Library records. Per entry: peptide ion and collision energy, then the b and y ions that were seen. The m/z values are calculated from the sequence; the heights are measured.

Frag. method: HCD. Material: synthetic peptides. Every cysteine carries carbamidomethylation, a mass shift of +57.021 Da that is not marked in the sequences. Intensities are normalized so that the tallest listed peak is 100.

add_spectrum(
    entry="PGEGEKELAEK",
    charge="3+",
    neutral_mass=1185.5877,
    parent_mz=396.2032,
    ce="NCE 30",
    mz=[911.447,903.478,846.457,840.410,727.326,717.414,598.283,589.319,545.275,520.748,516.764,470.188,460.277,456.227,452.243,423.732,420.709,364.167,359.211,347.193,341.146,299.645,284.124,276.155,230.642,155.081,147.113],
    intensity=[6,20,3,5,7,20,16,56,100,4,10,44,62,6,34,1,10,22,12,65,25,1,33,36,1,34,80],
    ion=["b9+","y8+","y7+","b8+","b7+","y6+","b6+","y5+","y10++","b10++","y9++","b5+","y4+","b9++","y8++","y7++","b8++","b7++","y6++","y3+","b4+","b6++","b3+","y2+","y4++","b2+","y1+"]
)

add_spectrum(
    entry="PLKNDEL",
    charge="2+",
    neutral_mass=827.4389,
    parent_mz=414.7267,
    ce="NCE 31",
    mz=[731.393,697.352,618.309,568.309,490.214,453.282,349.179,339.239,284.658,261.145,211.144,132.102],
    intensity=[100,24,70,26,8,17,20,11,32,6,24,66],
    ion=["y6+","b6+","y5+","b5+","y4+","b4+","b6++","b3+","b5++","y2+","b2+","y1+"]
)

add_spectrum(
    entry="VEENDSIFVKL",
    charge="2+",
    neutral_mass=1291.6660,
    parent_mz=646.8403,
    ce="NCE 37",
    mz=[1193.605,1064.562,935.520,934.415,821.477,787.347,706.450,674.263,619.418,587.231,506.334,359.265,358.161,260.197,229.118,132.102],
    intensity=[10,19,14,2,6,3,10,3,7,3,36,19,5,100,75,5],
    ion=["y10+","y9+","y8+","b8+","y7+","b7+","y6+","b6+","y5+","b5+","y4+","y3+","b3+","y2+","b2+","y1+"]
)

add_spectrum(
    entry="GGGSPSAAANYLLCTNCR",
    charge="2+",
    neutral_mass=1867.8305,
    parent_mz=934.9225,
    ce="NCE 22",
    mz=[1610.741,1513.689,1426.657,1355.620,1319.605,1284.582,1213.545,1159.574,1099.502,1046.490,936.439,933.406,906.412,877.901,849.390,823.355,805.874,770.343,710.271,656.300,585.263,550.240,514.226,449.193,443.188,356.156,335.150,259.104,175.119],
    intensity=[4,2,6,26,5,25,23,13,14,12,21,10,2,4,8,30,100,7,38,11,14,11,11,7,4,2,4,5,2],
    ion=["y14+","y13+","y12+","y11+","b14+","y10+","y9+","b13+","y8+","b12+","y7+","b11+","y17++","y16++","y15++","y6+","y14++","b10+","y5+","b9+","b8+","y4+","b7+","y3+","b6+","b5+","y2+","b4+","y1+"]
)

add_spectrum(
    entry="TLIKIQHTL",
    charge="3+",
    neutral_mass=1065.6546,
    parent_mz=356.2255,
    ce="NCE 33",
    mz=[852.530,834.520,739.446,611.351,498.267,483.311,426.769,417.763,370.208,233.150,215.139,132.102],
    intensity=[6,6,74,48,26,9,9,10,100,49,55,34],
    ion=["y7+","b7+","y6+","y5+","y4+","y8++","y7++","b7++","y3+","y2+","b2+","y1+"]
)

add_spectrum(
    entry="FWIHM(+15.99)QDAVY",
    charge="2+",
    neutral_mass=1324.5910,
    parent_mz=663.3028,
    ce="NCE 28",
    mz=[1144.524,1045.456,992.451,974.419,859.392,731.333,584.298,523.232,487.713,447.239,430.200,366.170,334.155,281.150,182.081],
    intensity=[30,100,4,20,10,6,5,37,49,2,3,2,12,23,47],
    ion=["b9+","b8+","y8+","b7+","b6+","b5+","b4+","b8++","b7++","b3+","b6++","b5++","b2+","y2+","y1+"]
)

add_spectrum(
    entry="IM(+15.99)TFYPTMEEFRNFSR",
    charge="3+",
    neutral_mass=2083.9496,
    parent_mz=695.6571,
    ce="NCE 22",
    mz=[986.440,912.922,862.398,788.864,707.333,672.306,509.243,362.174,262.135,261.127],
    intensity=[4,100,22,27,33,3,3,6,1,23],
    ion=["y15++","y14++","y13++","y12++","y11++","b5+","b4+","b3+","y4++","b2+"]
)

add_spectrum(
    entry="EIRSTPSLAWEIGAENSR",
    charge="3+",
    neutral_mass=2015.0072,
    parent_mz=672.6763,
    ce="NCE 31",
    mz=[1270.643,1141.600,1061.501,955.521,884.484,875.422,771.400,746.379,635.825,633.295,587.315,576.274,571.304,505.237,478.264,442.745,386.203,376.194,262.151,243.134,175.119],
    intensity=[14,14,12,71,20,30,7,53,8,100,6,20,9,14,3,7,3,9,1,8,12],
    ion=["b11+","b10+","y9+","b9+","b8+","y8+","b7+","y7+","b11++","y6+","b5+","y5+","b10++","y4+","b9++","b8++","b7++","y3+","y2+","b2+","y1+"]
)

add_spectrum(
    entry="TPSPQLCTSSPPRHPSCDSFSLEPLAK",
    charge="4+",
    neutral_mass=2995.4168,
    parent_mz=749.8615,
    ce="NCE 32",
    mz=[1243.594,1187.052,1107.036,1106.573,1056.513,1012.997,1003.446,991.546,969.481,933.446,920.954,904.435,885.413,872.428,791.704,784.366,773.875,757.445,725.848,705.346,698.311,670.413,669.300,646.656,624.335,557.329,511.251,428.287,383.193,331.234,286.140,218.150,199.108,147.113],
    intensity=[5,10,7,5,13,16,5,16,43,9,14,17,5,7,5,6,15,48,21,8,10,19,13,16,15,17,13,100,2,4,24,24,55,18],
    ion=["y22++","y21++","y20++","y10+","y19++","y18++","b18++","y9+","y17++","y25+++","y16++","y24+++","b8+","y15++","y21+++","b7+","b14++","y7+","y13++","b13++","b19+++","y6+","b18+++","y17+++","b6+","y5+","b5+","y4+","b4+","y3+","b3+","y2+","b2+","y1+"]
)

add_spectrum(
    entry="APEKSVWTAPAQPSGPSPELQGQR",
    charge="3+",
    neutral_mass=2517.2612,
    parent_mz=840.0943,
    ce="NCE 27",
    mz=[1451.724,1266.648,1252.628,1155.575,1138.589,1068.543,1011.522,970.499,914.469,899.462,827.437,810.410,798.414,774.892,690.847,682.354,633.828,626.818,601.342,534.775,534.280,506.265,488.258,414.222,399.711,360.199,175.119,169.097],
    intensity=[3,20,73,11,8,16,26,35,5,7,22,10,32,23,5,6,2,100,5,8,5,9,6,9,2,9,4,5],
    ion=["y14+","b12+","y12+","y11+","b11+","y10+","y9+","b9+","y8+","b8+","y7+","y16++","b7+","y15++","y13++","b13++","b12++","y12++","y5+","y10++","b10++","y9++","y4+","y7++","b7++","y3+","y1+","b2+"]
)